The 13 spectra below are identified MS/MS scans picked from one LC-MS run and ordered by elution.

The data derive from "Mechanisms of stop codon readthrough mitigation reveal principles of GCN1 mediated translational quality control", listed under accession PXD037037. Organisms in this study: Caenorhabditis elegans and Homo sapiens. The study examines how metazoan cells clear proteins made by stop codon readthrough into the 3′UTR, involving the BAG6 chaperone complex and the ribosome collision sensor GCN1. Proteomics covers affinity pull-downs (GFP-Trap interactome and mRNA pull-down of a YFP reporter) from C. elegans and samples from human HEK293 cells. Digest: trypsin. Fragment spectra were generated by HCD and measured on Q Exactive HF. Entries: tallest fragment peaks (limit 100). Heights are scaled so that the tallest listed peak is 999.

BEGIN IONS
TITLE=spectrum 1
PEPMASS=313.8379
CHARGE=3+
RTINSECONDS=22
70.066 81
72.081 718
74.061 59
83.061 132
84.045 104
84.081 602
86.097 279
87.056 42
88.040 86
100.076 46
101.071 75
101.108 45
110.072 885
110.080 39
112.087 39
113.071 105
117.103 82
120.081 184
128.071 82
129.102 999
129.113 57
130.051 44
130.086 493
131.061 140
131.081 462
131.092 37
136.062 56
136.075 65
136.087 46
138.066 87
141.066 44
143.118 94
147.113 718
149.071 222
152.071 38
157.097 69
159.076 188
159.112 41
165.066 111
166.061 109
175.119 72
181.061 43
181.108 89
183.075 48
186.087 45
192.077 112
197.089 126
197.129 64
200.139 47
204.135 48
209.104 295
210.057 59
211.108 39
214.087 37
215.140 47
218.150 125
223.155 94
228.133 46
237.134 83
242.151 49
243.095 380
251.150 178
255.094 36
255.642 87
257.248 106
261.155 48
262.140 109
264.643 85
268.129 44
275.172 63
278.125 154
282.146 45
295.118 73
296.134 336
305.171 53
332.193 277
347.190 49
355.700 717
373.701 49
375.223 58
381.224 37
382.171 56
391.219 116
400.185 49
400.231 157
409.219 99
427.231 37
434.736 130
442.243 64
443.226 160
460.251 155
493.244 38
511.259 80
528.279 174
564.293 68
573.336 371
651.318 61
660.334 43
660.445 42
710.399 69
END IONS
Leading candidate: ASAHLQGGAK (confident)
Modified residues: none | Precursor mass error: -1.6 ppm | Intensity explained: 55%
Labelled peaks:
  129.10 y1-H2O
  110.07 imm H
  147.11 y1
  355.70 y7(2+)
  84.08 imm K-NH3
  130.09 y1-NH3
  131.08 a2
  573.34 y6
  296.13 internal-SAH
  86.10 imm L/I
  332.19 y4
  159.08 b2
  443.23 y5-NH3
  460.25 y5
  278.13 internal-SAH-H2O
  434.74 y9(2+)
  218.15 y2
  391.22 y8(2+)
  84.05 imm Q-NH3
  409.22 internal-SAHL
  101.07 imm Q
  710.40 y7
  275.17 y3
  74.06 y1(2+)
  347.19 y7-NH3(2+)
  200.14 y2-H2O
  101.11 imm K
  186.09 internal-GGA
  141.07 b2-H2O

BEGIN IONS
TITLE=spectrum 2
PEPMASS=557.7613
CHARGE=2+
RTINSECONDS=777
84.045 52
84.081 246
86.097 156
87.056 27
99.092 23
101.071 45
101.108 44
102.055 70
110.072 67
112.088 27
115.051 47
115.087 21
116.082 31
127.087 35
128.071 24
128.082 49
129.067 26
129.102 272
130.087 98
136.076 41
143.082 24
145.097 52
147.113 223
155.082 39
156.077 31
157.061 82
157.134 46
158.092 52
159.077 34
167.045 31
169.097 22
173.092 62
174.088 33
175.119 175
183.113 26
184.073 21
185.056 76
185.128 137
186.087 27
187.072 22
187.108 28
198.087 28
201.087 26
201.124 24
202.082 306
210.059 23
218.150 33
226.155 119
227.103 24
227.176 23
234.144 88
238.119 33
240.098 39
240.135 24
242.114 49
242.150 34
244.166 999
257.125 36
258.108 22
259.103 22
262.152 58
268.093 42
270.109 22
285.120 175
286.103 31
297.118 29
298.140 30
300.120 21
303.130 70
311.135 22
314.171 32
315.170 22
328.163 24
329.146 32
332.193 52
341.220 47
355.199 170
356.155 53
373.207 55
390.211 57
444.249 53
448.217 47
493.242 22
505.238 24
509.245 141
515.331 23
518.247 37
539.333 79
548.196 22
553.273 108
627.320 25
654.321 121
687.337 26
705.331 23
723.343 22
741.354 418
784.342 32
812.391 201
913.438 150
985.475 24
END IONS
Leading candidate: SNTASTYQSR (confident)
Modified residues: none | Precursor mass error: +2.7 ppm | Intensity explained: 33%
Labelled peaks:
  741.35 y6
  202.08 b2
  812.39 y7
  285.12 b3-H2O
  175.12 y1
  913.44 y8
  654.32 y5
  553.27 y4
  185.06 b2-NH3
  303.13 b3
  262.15 y2
  390.21 y3
  356.16 b4-H2O
  158.09 y1-NH3
  84.05 imm Q-NH3
  448.22 y8-H2O(2+)
  101.07 imm Q
  136.08 imm Y
  174.09 a2
  286.10 b3-NH3
  87.06 imm N
  112.09 imm R-NH3
  505.24 y9-H2O(2+)
  723.34 y6-H2O
  184.07 b2-H2O

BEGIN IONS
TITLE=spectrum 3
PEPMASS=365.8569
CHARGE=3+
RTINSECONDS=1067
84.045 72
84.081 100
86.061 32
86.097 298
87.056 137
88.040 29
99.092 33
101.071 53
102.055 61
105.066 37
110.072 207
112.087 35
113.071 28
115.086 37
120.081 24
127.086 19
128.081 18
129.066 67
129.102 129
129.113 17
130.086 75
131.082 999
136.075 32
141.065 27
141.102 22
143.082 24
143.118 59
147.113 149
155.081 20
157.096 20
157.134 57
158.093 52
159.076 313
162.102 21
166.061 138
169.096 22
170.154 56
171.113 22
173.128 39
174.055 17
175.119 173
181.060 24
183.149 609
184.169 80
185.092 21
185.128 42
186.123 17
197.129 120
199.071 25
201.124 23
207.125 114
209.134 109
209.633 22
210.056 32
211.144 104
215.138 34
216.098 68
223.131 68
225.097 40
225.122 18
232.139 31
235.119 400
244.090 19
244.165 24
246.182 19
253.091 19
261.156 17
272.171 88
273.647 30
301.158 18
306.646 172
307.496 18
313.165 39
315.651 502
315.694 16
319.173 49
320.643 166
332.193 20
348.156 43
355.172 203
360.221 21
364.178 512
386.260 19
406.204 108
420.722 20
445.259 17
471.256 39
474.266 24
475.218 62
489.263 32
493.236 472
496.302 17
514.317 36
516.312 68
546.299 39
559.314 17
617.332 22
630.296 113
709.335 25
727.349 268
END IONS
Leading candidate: SAPIPHSSSGR (confident)
Modified residues: none | Precursor mass error: +1.8 ppm | Intensity explained: 65%
Labelled peaks:
  131.08 a2
  183.15 internal-PI-CO
  364.18 y7(2+)
  315.65 y6(2+)
  493.24 y5
  235.12 internal-PH
  159.08 b2
  86.10 imm L/I
  727.35 y7
  110.07 imm H
  355.17 y7-H2O(2+)
  175.12 y1
  306.65 y6-H2O(2+)
  207.13 internal-PH-CO
  630.30 y6
  406.20 y4
  211.14 internal-PI
  158.09 y1-NH3
  319.17 y3
  225.10 internal-HS
  313.17 y9(3+)
  112.09 imm R-NH3
  232.14 y2
  141.07 b2-H2O
  709.34 y7-H2O
  141.10 internal-AP-CO
  169.10 internal-AP
  420.72 y8(2+)
  129.11 imm R
  445.26 internal-PIPH

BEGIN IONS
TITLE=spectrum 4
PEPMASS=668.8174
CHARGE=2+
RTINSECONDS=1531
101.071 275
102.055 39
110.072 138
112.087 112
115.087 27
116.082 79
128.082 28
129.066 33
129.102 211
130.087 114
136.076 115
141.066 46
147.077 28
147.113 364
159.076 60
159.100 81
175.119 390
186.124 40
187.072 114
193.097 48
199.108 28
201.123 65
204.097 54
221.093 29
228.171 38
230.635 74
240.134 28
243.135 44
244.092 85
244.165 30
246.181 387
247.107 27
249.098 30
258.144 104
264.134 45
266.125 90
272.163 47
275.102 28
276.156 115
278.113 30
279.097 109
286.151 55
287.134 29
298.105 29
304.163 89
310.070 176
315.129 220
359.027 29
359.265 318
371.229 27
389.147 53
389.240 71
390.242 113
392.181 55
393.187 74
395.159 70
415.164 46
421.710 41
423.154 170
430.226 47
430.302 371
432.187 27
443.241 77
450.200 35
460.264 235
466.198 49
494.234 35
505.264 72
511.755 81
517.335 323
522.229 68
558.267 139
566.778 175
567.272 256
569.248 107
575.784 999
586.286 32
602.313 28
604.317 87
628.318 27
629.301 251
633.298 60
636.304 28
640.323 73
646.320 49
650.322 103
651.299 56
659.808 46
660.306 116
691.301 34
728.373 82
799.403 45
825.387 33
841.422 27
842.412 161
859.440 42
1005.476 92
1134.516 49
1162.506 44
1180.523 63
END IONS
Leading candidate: ADQYNVADRER (confident)
Modified residues: none | Precursor mass error: +2.6 ppm | Intensity explained: 47%
Labelled peaks:
  575.78 y9(2+)
  175.12 y1
  101.07 imm Q
  567.27 y9-NH3(2+)
  629.30 y5-NH3
  460.26 y3
  315.13 b3
  566.78 y9-H2O(2+)
  842.41 y7-NH3
  558.27 y4-NH3
  660.31 p-NH3(2+)
  136.08 imm Y
  187.07 b2
  112.09 imm R-NH3
  1005.48 y8-NH3
  304.16 y2
  244.09 internal-DQ
  728.37 y6-NH3
  511.76 y8(2+)
  443.24 y3-NH3
  633.30 y10(2+)
  159.08 a2
  286.15 y2-H2O
  646.32 y5
  1134.52 a10
  430.23 y7(2+)
  659.81 p-H2O(2+)
  1162.51 b10
  859.44 y7
  421.71 y7-NH3(2+)
  102.06 imm E
  691.30 b6
  278.11 internal-YN
  298.11 b3-NH3
  287.13 a3
  628.32 y5-H2O
  841.42 y7-H2O

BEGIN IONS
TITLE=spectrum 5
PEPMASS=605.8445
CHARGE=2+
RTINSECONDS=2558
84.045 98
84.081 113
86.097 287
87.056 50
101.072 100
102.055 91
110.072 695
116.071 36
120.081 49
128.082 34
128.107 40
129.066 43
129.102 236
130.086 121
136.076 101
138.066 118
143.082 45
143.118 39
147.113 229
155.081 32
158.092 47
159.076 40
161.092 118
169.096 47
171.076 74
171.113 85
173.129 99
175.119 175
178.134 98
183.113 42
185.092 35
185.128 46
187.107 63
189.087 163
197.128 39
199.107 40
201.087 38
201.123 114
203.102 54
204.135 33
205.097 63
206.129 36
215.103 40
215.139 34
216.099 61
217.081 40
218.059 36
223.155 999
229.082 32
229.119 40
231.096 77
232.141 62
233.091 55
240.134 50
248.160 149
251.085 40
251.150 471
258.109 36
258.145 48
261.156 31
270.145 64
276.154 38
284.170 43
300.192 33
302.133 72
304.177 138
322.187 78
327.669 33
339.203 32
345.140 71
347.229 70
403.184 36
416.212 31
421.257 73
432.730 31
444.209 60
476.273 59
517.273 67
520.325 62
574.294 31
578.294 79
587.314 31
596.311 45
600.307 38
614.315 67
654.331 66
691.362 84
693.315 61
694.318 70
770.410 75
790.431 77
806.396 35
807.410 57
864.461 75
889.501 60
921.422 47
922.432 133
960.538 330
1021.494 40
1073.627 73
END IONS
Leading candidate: HIAVVSQEVTK (confident)
Modified residues: none | Precursor mass error: +2.2 ppm | Intensity explained: 60%
Labelled peaks:
  223.16 a2
  110.07 imm H
  251.15 b2
  960.54 y9
  86.10 imm L/I
  129.10 y1-H2O
  147.11 y1
  248.16 y2
  130.09 y1-NH3
  201.12 internal-VT
  84.08 imm K-NH3
  101.07 imm Q
  173.13 internal-VT-CO
  84.05 imm E-H2O
  102.06 imm E
  171.11 internal-AV
  691.36 y6
  322.19 b3
  790.43 y7
  864.46 b8
  421.26 b4
  1073.63 y10
  345.14 internal-SQE
  347.23 y3
  187.11 internal-VS
  520.33 b5
  216.10 internal-SQ
  889.50 y8
  444.21 internal-VSQE
  476.27 y4
  169.10 internal-VS-H2O
  185.13 internal-IA
  183.11 internal-VT-H2O
  229.12 internal-EV
  143.12 internal-AV-CO
  258.11 internal-QE
  432.73 b8(2+)
Probably co-isolated: TSVDLDTSTNR (2+, m/z 604.79): y1 175.12, b2 189.09, b4 403.18, y5 578.29, y6 693.32, y7 806.40, y8 921.42

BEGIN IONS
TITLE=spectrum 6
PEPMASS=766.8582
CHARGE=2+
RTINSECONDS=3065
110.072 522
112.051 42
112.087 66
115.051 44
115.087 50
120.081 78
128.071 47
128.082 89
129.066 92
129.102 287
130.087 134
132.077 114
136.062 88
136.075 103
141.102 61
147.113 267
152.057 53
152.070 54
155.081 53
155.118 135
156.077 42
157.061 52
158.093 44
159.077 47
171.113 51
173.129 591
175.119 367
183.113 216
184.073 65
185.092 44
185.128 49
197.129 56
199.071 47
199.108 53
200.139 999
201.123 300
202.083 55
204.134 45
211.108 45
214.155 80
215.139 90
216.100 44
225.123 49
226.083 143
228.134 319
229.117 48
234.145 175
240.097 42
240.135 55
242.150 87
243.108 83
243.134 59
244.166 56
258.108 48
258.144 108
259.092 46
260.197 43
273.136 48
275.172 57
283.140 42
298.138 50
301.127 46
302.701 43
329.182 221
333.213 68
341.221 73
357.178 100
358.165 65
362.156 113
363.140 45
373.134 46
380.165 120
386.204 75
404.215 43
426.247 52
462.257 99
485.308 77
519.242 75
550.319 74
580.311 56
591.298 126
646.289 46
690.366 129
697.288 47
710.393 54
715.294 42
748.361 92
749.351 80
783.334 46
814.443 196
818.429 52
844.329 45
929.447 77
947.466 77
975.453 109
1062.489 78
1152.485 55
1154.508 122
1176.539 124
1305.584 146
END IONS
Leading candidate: NIENDEQVEEVSK (confident)
Modified residues: none | Precursor mass error: +1.1 ppm | Intensity explained: 34%
Labelled peaks:
  200.14 a2
  228.13 b2
  129.10 y1-H2O
  147.11 y1
  329.18 a3
  234.15 y2
  1305.58 y11
  130.09 y1-NH3
  690.37 y6
  591.30 y5
  1176.54 y10
  357.18 b3
  462.26 y4
  1062.49 y9
  947.47 y8
  929.45 y8-H2O
  333.21 y3
  818.43 y7
  373.13 internal-DEQ
  211.11 b2-NH3
  715.29 b6

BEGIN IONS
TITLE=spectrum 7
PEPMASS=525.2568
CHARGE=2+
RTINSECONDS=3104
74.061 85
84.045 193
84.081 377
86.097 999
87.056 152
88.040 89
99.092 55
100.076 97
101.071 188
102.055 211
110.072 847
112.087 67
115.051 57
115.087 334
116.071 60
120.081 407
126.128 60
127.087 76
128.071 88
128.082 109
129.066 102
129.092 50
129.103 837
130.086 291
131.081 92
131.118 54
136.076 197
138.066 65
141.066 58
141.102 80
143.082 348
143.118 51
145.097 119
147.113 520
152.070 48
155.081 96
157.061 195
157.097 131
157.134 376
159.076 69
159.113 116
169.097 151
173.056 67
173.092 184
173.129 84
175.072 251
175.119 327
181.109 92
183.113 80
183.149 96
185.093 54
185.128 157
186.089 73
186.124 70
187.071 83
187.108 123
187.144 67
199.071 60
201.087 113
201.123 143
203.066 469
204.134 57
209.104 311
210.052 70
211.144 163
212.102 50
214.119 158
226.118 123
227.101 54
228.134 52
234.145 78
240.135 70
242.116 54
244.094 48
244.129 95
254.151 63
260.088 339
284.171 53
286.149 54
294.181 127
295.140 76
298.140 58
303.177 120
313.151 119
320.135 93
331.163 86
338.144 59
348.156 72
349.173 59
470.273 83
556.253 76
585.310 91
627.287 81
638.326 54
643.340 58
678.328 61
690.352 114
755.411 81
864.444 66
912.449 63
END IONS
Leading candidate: HAEFAAEFK (confident)
Modified residues: none | Precursor mass error: +1.2 ppm | Intensity explained: 32%
Labelled peaks:
  110.07 imm H
  129.10 y1-H2O
  147.11 y1
  120.08 imm F
  84.08 imm K-NH3
  209.10 b2
  130.09 y1-NH3
  102.06 imm E
  84.05 imm E-H2O
  294.18 y2
  320.14 b3-H2O
  181.11 a2
  627.29 b6
  556.25 b5
  348.16 internal-AEF
  912.45 y8
  338.14 b3

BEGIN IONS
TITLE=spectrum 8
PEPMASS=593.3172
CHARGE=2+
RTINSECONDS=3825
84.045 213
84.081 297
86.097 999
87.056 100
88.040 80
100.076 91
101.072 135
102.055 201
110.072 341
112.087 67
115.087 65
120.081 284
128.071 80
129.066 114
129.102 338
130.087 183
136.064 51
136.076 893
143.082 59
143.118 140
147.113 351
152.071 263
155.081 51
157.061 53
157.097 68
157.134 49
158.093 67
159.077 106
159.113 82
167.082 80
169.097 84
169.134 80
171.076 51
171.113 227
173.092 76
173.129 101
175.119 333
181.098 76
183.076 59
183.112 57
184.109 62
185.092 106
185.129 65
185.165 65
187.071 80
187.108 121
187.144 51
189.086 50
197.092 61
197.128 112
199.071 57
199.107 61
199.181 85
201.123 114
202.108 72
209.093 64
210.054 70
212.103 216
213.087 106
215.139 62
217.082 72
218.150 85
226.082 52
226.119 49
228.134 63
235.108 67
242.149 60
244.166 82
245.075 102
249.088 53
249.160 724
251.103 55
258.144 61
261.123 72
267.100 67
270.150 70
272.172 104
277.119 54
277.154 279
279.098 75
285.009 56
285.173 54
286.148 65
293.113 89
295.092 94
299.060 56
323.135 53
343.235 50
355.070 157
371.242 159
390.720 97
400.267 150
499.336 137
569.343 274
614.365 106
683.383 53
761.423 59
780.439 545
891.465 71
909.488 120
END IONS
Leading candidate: IYEPNPTPVR (confident)
Modified residues: none | Precursor mass error: +0.7 ppm | Intensity explained: 39%
Labelled peaks:
  86.10 imm L/I
  136.08 imm Y
  249.16 a2
  780.44 y7
  175.12 y1
  277.15 b2
  569.34 y5
  84.05 imm E-H2O
  102.06 imm E
  371.24 y3
  909.49 y8
  87.06 imm N
  390.72 y7(2+)
  891.47 y8-H2O
  112.09 imm R-NH3
  158.09 y1-NH3
  285.17 y5(2+)
  683.38 y6

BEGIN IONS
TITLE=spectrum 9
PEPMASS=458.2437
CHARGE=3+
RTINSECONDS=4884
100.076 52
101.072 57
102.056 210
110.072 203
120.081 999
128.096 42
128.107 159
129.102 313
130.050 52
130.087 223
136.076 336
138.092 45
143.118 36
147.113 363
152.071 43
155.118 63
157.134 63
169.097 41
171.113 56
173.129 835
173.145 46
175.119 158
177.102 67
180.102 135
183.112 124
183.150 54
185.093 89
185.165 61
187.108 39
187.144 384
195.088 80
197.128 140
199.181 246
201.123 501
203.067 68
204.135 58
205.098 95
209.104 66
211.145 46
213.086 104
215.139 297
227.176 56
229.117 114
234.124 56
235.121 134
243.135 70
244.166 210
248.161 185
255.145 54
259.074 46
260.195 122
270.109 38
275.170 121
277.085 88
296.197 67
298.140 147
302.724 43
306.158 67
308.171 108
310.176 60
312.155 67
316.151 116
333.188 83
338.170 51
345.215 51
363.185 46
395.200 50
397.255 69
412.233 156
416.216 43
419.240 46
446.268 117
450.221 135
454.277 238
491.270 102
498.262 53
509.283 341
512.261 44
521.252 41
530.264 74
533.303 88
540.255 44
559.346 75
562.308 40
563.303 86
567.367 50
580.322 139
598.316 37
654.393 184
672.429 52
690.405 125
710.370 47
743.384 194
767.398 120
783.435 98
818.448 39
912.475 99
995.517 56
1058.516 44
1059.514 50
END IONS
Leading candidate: ISLM(ox)EESIGHLK (confident)
Modified residues: oxidation on M4 | Precursor mass error: +1.8 ppm | Intensity explained: 33%
Labelled peaks:
  173.13 a2
  201.12 b2
  147.11 y1
  129.10 y1-H2O
  454.28 y4
  130.09 y1-NH3
  102.06 imm E
  110.07 imm H
  654.39 y6
  183.11 b2-H2O
  260.20 y2
  308.17 internal-IGH
  912.48 y8
  783.44 y7
  530.26 y9(2+)
  397.26 y3
  296.20 b3-H2O
  995.52 y9-CH4SO
  498.26 y9-CH4SO(2+)
  1059.51 y9
  567.37 y5
  521.25 y9-H2O(2+)
Probably co-isolated: VTLDSLYAPHAGK (3+, m/z 457.91): y2 204.14, y3 275.17, y4 412.23, y5 509.28, y6 580.32, y7 743.38

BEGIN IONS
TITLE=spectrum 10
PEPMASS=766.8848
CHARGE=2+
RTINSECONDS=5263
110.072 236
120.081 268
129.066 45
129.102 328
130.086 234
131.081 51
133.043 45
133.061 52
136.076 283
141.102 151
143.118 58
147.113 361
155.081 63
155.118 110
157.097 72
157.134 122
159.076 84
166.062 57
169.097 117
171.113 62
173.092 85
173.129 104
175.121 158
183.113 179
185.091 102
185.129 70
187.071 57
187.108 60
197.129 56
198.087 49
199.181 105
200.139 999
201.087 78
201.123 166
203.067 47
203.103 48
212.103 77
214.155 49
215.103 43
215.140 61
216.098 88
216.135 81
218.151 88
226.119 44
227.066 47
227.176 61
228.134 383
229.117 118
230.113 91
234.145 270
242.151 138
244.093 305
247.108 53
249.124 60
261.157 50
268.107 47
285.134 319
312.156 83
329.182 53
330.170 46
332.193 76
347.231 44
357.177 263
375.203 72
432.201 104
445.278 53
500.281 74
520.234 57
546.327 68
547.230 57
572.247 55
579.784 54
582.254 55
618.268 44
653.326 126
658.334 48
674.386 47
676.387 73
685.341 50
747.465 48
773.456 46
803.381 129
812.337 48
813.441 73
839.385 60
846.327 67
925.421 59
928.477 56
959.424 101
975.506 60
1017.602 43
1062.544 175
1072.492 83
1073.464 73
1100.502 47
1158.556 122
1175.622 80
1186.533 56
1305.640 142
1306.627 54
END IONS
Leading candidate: NIFTEDHSELISK (confident)
Modified residues: none | Precursor mass error: +2.1 ppm | Intensity explained: 38%
Labelled peaks:
  200.14 a2
  228.13 b2
  147.11 y1
  129.10 y1-H2O
  234.15 y2
  120.08 imm F
  110.07 imm H
  130.09 y1-NH3
  1305.64 y11
  653.33 y11(2+)
  1158.56 y10
  216.14 y2-H2O
  676.39 y6
  1073.46 b9
  813.44 y7
  375.20 b3
  839.39 b7-H2O
  928.48 y8
  1186.53 b10
  579.78 y10(2+)
  347.23 y3

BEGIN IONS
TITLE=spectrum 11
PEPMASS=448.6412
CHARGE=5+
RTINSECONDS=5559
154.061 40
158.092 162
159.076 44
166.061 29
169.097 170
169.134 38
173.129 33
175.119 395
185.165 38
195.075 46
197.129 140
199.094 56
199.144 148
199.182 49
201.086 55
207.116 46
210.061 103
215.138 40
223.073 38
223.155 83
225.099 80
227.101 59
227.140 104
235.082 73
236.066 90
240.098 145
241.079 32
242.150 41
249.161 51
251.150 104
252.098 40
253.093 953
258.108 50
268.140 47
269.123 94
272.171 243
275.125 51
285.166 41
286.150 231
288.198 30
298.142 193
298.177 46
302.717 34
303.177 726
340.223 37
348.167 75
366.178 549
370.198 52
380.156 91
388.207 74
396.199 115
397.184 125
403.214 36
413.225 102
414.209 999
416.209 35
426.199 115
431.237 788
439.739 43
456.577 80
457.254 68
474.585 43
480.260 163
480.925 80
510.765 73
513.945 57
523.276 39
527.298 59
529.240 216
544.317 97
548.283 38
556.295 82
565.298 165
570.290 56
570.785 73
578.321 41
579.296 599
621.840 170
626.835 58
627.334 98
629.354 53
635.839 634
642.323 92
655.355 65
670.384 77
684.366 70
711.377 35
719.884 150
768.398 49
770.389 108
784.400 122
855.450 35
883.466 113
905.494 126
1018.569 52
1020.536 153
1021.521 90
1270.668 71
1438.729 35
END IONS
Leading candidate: DHIYLQLHHLPAEQLQQR (confident)
Modified residues: none | Precursor mass error: +1.7 ppm | Intensity explained: 72%
Labelled peaks:
  414.21 y3-NH3
  253.09 b2
  431.24 y3
  303.18 y2
  635.84 b10(2+)
  579.30 b9(2+)
  366.18 b3
  175.12 y1
  286.15 y2-NH3
  529.24 b4
  298.14 internal-PAE
  169.10 internal-PA
  480.26 b12(3+)
  158.09 y1-NH3
  1020.54 b8
  719.88 b12(2+)
  240.10 internal-EQ-H2O
  784.40 b13(2+)
  426.20 internal-PAEQ
  883.47 b7
  770.39 b6
  251.15 internal-HI
  413.23 y3-H2O
  544.32 y4
  642.32 b5
  223.16 internal-HI-CO
  225.10 a2
  456.58 b11(3+)
  348.17 b3-H2O
  388.21 internal-LHH
  510.77 b8(2+)
  235.08 b2-H2O
  570.79 b9-NH3(2+)
  1270.67 b10
  684.37 b11(2+)
  655.36 y5-NH3
  527.30 y4-NH3
  626.84 b10-H2O(2+)
  570.29 b9-H2O(2+)
  201.09 internal-AE
  275.13 internal-HH
  258.11 internal-EQ
  242.15 internal-LQ
  285.17 y2-H2O
  523.28 b13(3+)
  711.38 b12-NH3(2+)

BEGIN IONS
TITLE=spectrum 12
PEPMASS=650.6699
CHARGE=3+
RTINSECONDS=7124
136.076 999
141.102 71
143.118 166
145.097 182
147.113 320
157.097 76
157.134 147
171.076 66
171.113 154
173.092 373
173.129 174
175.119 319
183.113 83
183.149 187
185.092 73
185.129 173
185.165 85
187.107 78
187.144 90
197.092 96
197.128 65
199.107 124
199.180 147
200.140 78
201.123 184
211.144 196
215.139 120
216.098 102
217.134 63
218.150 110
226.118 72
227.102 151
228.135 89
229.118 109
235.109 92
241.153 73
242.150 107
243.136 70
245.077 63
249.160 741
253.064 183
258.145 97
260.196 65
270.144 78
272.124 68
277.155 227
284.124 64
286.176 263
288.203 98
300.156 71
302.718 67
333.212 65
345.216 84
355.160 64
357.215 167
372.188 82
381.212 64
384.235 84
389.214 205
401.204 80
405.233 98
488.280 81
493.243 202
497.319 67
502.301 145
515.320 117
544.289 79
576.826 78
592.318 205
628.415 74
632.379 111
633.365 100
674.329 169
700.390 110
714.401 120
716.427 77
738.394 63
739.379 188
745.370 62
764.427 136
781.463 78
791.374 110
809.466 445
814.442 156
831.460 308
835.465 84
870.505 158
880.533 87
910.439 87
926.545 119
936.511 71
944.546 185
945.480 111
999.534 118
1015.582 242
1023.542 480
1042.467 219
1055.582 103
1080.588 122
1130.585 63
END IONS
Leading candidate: LNRLPSAGVGDMFVC(cam)SVK (confident)
Modified residues: carbamidomethylation on C15 | Precursor mass error: +0.8 ppm | Intensity explained: 23%
Labelled peaks:
  249.16 b4(2+)
  809.47 b8
  147.11 y1
  1042.47 y9
  592.32 y5
  493.24 y4
  739.38 y6
  1080.59 b11
  216.10 internal-SAG
  405.23 b8(2+)
  228.14 b2
  910.44 y17-NH3(2+)
  384.24 b3
  781.46 a8
  200.14 a2
  272.12 internal-VGD
  497.32 b4
  333.21 y3

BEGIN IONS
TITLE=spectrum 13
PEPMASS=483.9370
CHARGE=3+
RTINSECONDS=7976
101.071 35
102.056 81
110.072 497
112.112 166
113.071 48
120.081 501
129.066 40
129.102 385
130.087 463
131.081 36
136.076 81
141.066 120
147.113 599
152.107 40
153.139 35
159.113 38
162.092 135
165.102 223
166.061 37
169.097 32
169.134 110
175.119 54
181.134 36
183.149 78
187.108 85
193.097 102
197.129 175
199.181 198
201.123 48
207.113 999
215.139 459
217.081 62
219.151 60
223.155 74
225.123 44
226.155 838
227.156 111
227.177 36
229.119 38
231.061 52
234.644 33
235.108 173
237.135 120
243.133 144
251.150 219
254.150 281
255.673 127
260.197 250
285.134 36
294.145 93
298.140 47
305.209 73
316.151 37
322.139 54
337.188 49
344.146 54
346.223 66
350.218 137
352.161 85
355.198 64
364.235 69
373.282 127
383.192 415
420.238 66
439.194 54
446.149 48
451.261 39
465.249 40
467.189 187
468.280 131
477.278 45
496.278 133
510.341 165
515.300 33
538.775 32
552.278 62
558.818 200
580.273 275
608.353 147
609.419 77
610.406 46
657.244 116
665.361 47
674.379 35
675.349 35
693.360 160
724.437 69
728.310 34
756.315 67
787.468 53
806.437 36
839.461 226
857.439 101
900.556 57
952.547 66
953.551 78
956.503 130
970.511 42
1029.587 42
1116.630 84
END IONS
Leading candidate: SFVSEIIREEIK (confident)
Modified residues: none | Precursor mass error: +1.2 ppm | Intensity explained: 32%
Labelled peaks:
  207.11 a2
  147.11 y1
  120.08 imm F
  130.09 y1-NH3
  129.10 y1-H2O
  260.20 y2
  558.82 y9(2+)
  235.11 b2
  608.35 y10(2+)
  1116.63 y9
  102.06 imm E
  900.56 y7
  787.47 y6
  298.14 internal-VSE-H2O
  1029.59 y8
  316.15 internal-VSE
  674.38 y5
  515.30 y8(2+)